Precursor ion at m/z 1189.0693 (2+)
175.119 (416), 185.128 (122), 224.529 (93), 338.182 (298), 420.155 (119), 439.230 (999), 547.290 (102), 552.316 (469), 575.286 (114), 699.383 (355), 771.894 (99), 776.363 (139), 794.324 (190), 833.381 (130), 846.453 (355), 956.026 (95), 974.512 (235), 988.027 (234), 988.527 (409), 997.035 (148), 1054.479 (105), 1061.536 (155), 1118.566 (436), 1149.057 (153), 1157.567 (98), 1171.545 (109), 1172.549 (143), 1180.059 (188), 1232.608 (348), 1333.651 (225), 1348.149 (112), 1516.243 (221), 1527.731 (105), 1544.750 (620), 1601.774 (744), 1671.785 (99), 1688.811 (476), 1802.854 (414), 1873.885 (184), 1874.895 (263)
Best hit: GVLSM[Oxidation]ANSGPNTNGSQFFITYR, 0.99
Formula: C103H157N29O34S | Share of listed intensity explained: 78% | Protein match: RING-type E3 ubiquitin transferase (CYC4, Q7K231) | Protein's organism: Drosophila melanogaster | Precursor neutral mass: 2376.124 Da | Order taken from the database: G1-L3, S4-M5, P10-N11
Assignments: 175.119 y(1); 338.182 y(2); 420.155 int SM[Oxidation]AN; 439.230 y(3); 547.290 a(6); 552.316 y(4); 575.286 b(6); 699.383 y(5); 776.363 b(8); 833.381 b(9); 846.453 y(6); 974.512 y(7); 1054.479 y(19)^2; 1061.536 y(8); 1118.566 y(9); 1180.059 prec-18^2; 1232.608 y(10); 1333.651 y(11); 1527.731 y(13)-17; 1544.750 y(13); 1601.774 y(14); 1671.785 y(15)-17; 1688.811 y(15); 1802.854 y(16); 1873.885 y(17); 1874.895 b(19)-64

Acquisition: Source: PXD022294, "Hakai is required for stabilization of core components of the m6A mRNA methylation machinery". Species of origin: Drosophila melanogaster. Experimental condition: strain: S2R+; material: cells; silac mix: Hakai knockdown (heavy) vs lacZ control knockdown (light), forward. The digesting enzyme was trypsin. Tandem mass spectra were obtained on Q Exactive Plus by means of HCD fragmentation.